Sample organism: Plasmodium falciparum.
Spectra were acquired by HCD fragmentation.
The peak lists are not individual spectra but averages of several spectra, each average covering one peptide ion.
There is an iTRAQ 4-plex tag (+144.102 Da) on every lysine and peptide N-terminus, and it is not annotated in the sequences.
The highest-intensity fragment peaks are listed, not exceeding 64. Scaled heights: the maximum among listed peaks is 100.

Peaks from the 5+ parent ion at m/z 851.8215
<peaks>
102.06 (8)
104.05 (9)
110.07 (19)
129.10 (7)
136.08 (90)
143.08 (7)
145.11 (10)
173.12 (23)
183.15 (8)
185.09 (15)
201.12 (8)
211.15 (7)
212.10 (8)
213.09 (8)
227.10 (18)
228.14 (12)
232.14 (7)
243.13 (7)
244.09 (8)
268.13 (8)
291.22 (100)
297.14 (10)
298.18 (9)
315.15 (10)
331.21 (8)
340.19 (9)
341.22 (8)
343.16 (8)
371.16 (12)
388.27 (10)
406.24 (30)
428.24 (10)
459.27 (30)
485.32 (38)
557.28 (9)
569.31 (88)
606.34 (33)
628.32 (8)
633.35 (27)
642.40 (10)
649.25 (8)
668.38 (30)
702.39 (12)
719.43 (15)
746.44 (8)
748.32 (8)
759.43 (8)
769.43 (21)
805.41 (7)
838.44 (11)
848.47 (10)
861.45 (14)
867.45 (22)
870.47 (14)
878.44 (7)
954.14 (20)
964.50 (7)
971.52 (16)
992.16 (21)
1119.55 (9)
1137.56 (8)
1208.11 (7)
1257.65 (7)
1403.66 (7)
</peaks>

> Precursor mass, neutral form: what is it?
4254.071 Da = 5 × (m/z − 1.00728).

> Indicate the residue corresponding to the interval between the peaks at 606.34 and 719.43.
Observed 113.09, residue mass 113.08, matched to leucine or isoleucine (L/I).

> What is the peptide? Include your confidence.
SVQFLEDSSPLSHPIRPESYVSMENFYTTTVYDK (prob. 0.99)

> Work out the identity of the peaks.
102.06 imm(E), 104.05 imm(M), 110.07 imm(H), 136.08 imm(Y), 145.11 intact tag, 183.15 int PL-CO, 185.09 int SP, 201.12 int LS, 211.15 int PL, 227.10 int PE, 228.14 int VQ, 232.14 b1, 243.13 int LE, 244.09 int EN, 291.22 y1, 298.18 int SPL, 331.21 b2, 406.24 y2, 459.27 b3, 569.31 y3, 606.34 b4, 668.38 y4, 702.39 b5-NH3, 719.43 b5, 769.43 y5, 805.41 b20+++, 838.44 b21+++, 848.47 b6, 867.45 b22+++, 870.47 y6, 954.14 b24+++, 971.52 y7, 992.16 b25+++, 1119.55 b9-H2O, 1137.56 b9